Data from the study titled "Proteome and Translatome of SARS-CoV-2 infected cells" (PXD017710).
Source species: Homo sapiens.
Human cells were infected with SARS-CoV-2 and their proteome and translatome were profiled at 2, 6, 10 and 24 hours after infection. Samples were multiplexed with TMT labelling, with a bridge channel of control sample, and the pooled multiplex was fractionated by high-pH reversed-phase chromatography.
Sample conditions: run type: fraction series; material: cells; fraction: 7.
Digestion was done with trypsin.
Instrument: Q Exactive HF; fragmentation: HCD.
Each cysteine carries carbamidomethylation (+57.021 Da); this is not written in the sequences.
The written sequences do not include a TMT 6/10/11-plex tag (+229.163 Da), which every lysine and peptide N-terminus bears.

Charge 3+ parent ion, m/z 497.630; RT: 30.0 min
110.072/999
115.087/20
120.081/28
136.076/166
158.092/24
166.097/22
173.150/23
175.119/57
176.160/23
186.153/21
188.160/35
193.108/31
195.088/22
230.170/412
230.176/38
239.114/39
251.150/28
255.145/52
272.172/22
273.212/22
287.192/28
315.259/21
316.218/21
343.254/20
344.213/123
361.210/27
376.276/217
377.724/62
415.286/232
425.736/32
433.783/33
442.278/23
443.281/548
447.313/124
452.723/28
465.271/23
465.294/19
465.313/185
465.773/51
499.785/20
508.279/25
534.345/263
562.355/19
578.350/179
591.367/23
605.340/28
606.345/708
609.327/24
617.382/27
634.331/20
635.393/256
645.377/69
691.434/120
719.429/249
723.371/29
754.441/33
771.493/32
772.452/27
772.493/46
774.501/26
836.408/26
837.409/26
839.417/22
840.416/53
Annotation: {"immonium H": 110.072, "immonium Y": 136.076, "intact tag": 230.170, "int(HT)": 239.114, "int(LH)": 251.150, "b1": 287.192, "a2": 316.218, "b2": 344.213, "y1": 376.276, "y5-H2O++": 377.724, "a3": 415.286, "b3": 443.281, "y2": 447.313, "y3": 534.345, "a4": 578.350, "b4": 606.345, "y4-H2O": 617.382, "y4": 635.393, "a5": 691.434, "b5": 719.429, "y5-H2O": 754.441, "y5": 772.452}
Assignment: GGVYLHTSAK, probability 0.99
Calculated monoisotopic mass: 1489.8659 Da
Explained intensity: 78%
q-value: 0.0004
Protein match: TBC1 domain family member 17 (TBC1D17, Q9HA65)
Protein positions: 13-22
Measured neutral mass: 1489.868 Da